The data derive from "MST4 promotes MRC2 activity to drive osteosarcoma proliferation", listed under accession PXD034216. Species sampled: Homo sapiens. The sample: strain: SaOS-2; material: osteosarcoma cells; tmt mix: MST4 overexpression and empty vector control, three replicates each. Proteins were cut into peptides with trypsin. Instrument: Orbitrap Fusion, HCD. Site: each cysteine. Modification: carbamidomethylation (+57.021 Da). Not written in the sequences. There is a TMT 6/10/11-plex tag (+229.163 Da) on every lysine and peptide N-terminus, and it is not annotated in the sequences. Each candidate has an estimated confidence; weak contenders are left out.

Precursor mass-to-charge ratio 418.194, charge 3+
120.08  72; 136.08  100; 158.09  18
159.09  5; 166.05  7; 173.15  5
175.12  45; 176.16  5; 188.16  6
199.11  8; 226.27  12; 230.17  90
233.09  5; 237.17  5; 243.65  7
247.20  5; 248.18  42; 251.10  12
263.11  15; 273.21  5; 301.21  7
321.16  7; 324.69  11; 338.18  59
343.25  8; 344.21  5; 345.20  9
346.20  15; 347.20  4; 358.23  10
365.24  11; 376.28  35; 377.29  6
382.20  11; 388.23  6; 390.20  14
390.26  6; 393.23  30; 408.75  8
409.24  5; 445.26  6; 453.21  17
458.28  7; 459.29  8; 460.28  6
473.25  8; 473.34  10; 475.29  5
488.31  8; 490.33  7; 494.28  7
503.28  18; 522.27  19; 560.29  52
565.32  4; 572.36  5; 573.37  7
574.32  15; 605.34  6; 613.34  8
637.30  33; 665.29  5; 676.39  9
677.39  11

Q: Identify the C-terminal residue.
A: R (arginine).

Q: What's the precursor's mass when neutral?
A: Neutral mass = 3 × (m/z − 1.00728) = 1251.560 Da.

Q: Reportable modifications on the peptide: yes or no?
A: Negative.

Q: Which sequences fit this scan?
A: {"YEDYDYR": 0.98}

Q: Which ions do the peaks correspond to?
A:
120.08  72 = ?; 136.08  100 = imm. Y; 158.09  18 = y1-17
159.09  5 = ?; 166.05  7 = ?; 173.15  5 = ?
175.12  45 = y1; 176.16  5 = ?; 188.16  6 = ?
199.11  8 = ?; 226.27  12 = ?; 230.17  90 = tag ion
233.09  5 = ?; 237.17  5 = ?; 243.65  7 = ?
247.20  5 = ?; 248.18  42 = ?; 251.10  12 = ?
263.11  15 = ?; 273.21  5 = ?; 301.21  7 = ?
321.16  7 = y2-17; 324.69  11 = ?; 338.18  59 = y2
343.25  8 = ?; 344.21  5 = ?; 345.20  9 = ?
346.20  15 = ?; 347.20  4 = ?; 358.23  10 = ?
365.24  11 = a1; 376.28  35 = ?; 377.29  6 = ?
382.20  11 = ?; 388.23  6 = ?; 390.20  14 = ?
390.26  6 = ?; 393.23  30 = b1; 408.75  8 = ?
409.24  5 = ?; 445.26  6 = ?; 453.21  17 = y3
458.28  7 = ?; 459.29  8 = ?; 460.28  6 = ?
473.25  8 = ?; 473.34  10 = ?; 475.29  5 = ?
488.31  8 = ?; 490.33  7 = ?; 494.28  7 = a2
503.28  18 = ?; 522.27  19 = b2; 560.29  52 = ?
565.32  4 = ?; 572.36  5 = ?; 573.37  7 = ?
574.32  15 = ?; 605.34  6 = ?; 613.34  8 = ?
637.30  33 = b3; 665.29  5 = ?; 676.39  9 = ?
677.39  11 = ?

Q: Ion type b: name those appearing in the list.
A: b1, b2 and b3.

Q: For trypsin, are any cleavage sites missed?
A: Zero missed sites.

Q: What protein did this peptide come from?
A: Transformer-2 protein homolog alpha (TRA2A, Q13595), residues 249 to 255.